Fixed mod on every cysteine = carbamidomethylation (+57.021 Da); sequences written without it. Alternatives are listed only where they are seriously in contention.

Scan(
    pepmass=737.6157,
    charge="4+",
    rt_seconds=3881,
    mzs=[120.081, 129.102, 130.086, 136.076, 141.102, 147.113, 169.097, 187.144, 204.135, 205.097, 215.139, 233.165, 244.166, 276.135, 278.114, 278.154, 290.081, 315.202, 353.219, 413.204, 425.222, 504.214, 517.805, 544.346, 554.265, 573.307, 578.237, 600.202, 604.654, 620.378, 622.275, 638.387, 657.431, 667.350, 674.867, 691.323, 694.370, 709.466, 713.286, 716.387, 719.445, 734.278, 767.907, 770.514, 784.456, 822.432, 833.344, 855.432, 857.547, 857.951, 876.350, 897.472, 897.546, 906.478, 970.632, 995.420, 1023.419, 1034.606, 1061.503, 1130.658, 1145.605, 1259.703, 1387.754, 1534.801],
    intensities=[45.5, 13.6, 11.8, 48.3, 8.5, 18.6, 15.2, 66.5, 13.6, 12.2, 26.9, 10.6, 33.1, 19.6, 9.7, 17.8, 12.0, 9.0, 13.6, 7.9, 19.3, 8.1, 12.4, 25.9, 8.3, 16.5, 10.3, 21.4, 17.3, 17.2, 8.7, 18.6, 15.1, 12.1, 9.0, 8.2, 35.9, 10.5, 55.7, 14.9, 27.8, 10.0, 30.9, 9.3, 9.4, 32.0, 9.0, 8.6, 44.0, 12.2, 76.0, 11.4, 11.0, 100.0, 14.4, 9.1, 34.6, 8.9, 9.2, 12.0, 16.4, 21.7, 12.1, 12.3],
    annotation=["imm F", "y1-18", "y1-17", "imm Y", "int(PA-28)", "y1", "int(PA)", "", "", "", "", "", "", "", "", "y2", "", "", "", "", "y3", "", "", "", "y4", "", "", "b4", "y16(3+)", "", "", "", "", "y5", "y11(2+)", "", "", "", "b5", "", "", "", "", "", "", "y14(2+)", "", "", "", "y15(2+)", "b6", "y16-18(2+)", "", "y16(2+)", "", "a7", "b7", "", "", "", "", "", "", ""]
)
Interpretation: (carb)-VHCCLYFIPATGHSLRPLDIEFMK
Est. probability: 99%
Close rivals: n/a
Molecular formula: C133H203N35O35S3 | Error: -0.2 ppm | Intensity explained: 46% | Cleavages seen: 13 of 23 | From protein: Septin-9 (SEPTIN9, Q9UHD8) | Protein positions: 408-431 | Species: Homo sapiens | Neutral mass: 2946.434 Da | Order not fixed by the main ion series: V1-C4, T11-H13, S14-D19

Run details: The specimen is from Homo sapiens. The digest was prepared with trypsin. How were the ions fragmented? By HCD.